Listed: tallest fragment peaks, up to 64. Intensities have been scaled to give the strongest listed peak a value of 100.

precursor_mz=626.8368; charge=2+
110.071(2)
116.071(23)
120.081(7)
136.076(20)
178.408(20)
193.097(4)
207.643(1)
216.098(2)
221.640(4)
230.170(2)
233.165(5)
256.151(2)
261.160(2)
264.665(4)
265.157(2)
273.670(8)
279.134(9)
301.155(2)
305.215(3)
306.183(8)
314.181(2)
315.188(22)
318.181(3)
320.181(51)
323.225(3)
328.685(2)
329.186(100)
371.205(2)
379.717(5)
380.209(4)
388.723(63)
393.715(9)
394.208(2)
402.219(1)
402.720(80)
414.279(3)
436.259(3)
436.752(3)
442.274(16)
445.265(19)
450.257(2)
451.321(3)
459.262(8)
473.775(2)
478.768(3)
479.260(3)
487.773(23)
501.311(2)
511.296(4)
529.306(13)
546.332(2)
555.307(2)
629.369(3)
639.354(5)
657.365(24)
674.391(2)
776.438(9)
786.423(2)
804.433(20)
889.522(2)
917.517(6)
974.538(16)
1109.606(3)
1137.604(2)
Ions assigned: b4++ 402.720, b3+ 657.365, y1+ 116.071, b6++ 487.773, imm. Y 136.076, b4+ 804.433, b1+ 442.274, b6+ 974.538, b2+ 529.306, a4+ 776.438, y2+ 279.134, b4-H2O++ 393.715, b5++ 459.262, imm. F 120.081, b5+ 917.517, b3-H2O+ 639.354, internal FI-CO 233.165, b2-H2O+ 511.296, internal FIG 318.181, a1+ 414.279, whole tag 305.215, a3+ 629.369, b6-H2O++ 478.768, b6-NH3++ 479.260, a7+ 1109.606, a5+ 889.522, internal FI 261.160, internal SQ 216.098, b4-NH3++ 394.208, b4-H2O+ 786.423, b5-H2O++ 450.257, imm. H 110.071, a2+ 501.311, b7+ 1137.604
Peptide call: (+304.21)-HSQFIGYP [50%]; alternatively (+304.21)-HSQFLGYP [50%]

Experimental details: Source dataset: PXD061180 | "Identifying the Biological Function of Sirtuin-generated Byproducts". Source species: Homo sapiens. Experimental condition: strain: HCT116; material: cell lysate; extract: soluble fraction after 48-58 °C heat gradient; multiplexed treatments: water control, O-acetyl-ADP-ribose, ADP-ribose, nicotinamide, NAD, AMP (1 mM each). Enzymatic digestion was performed using trypsin. Precursors were fragmented using HCD; instrument: Orbitrap Fusion Lumos.